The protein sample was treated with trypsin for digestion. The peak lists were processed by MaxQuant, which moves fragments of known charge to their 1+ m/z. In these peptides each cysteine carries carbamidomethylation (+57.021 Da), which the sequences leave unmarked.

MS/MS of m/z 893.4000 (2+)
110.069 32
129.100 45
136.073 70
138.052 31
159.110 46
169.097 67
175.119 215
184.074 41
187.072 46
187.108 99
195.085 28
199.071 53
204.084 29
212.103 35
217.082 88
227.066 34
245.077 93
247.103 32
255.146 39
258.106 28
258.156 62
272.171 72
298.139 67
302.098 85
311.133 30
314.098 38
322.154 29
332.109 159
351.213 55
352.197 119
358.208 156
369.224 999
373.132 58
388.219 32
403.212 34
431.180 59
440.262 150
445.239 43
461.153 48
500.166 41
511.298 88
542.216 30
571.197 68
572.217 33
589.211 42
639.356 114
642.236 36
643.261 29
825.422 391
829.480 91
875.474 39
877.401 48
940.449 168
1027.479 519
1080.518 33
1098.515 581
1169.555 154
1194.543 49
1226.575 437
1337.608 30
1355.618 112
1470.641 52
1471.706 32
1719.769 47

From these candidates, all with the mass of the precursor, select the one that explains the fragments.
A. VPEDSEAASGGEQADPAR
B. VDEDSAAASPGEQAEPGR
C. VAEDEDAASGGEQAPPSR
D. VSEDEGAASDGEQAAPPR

Chosen: D (VSEDEGAASDGEQAAPPR). b and y ions matched to peaks: 1 for A, 5 for B, 1 for C and 16 for D.

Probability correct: 99%
Interpreted peaks: [(175.119, "y1 +R"), (272.171, "y2 +P"), (369.224, "y3 +P"), (440.262, "y4 +A"), (511.298, "y5 +A"), (639.356, "y6 +Q"), (825.422, "y8 +GE"), (940.449, "y9 +D"), (1027.479, "y10 +S"), (1098.515, "y11 +A"), (1169.555, "y12 +A"), (1226.575, "y13 +G"), (1355.618, "y14 +E"), (1470.641, "y15 +D"), (187.108, "b2 +VS"), (431.180, "b4 +ED"), (255.146, "y2-NH3"), (351.213, "y3-H2O"), (352.197, "y3-NH3"), (1337.608, "y14-H2O"), (169.097, "b2-H2O"), (298.139, "b3-H2O"), (159.110, "a2"), (187.072, "internal-EG"), (199.071, "internal-SE-H2O"), (217.082, "internal-SE"), (227.066, "internal-ED-H2O"), (245.077, "internal-ED"), (258.106, "internal-EQ"), (302.098, "internal-DEG"), (314.098, "internal-SED-H2O"), (332.109, "internal-SED"), (373.132, "internal-DEGA"), (461.153, "internal-SEDE")]